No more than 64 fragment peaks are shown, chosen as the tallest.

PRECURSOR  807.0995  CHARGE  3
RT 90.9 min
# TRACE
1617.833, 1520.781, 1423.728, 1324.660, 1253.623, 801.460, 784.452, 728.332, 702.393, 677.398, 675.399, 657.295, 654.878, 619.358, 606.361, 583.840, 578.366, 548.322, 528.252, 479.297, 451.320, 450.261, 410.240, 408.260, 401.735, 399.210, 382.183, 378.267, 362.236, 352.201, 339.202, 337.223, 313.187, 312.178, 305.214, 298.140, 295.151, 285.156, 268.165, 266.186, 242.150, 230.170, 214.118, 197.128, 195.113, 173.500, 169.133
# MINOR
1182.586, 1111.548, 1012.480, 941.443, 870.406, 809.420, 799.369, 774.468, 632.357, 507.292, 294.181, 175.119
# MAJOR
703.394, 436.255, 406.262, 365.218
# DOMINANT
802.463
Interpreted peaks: {"169.13": "internal VP-CO", "175.12": "y1", "195.11": "internal PP", "197.13": "internal VP", "214.12": "internal AAA", "242.15": "internal VAA", "268.17": "internal AVP", "285.16": "internal AAAA", "294.18": "internal VPP", "295.15": "y2-NH3", "298.14": "internal PEA", "305.21": "tag ion", "312.18": "y2", "313.19": "internal VAAA", "339.20": "internal PVAA", "365.22": "internal AVPP", "378.27": "a1", "382.18": "y3-NH3", "399.21": "y3", "406.26": "b1", "410.24": "internal PVAAA", "436.26": "internal PPVAA", "507.29": "internal PPVAAA", "528.25": "y4", "632.36": "b3", "657.30": "y5", "675.40": "a4", "703.39": "b4", "728.33": "y6", "774.47": "a5", "784.45": "b5-H2O", "799.37": "y7", "802.46": "b5", "809.42": "y17++", "870.41": "y8", "941.44": "y9", "1012.48": "y10", "1111.55": "y11", "1182.59": "y12", "1253.62": "y13", "1324.66": "y14", "1423.73": "y15", "1520.78": "y16", "1617.83": "y17"}
Likeliest peptide: [TMTpro]-TPEAVPPVAAAVAAAAAEESHR (99%)
Mods: a TMTpro tag on the N-terminus
Precursor error: -2.5 ppm
Bonds covered: 20 of 21
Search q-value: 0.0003
Neutral mass: 2418.277 Da

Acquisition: Derived from Rattus norvegicus. The digest was prepared with trypsin. The spectra come from Orbitrap Fusion, and fragmentation was by HCD.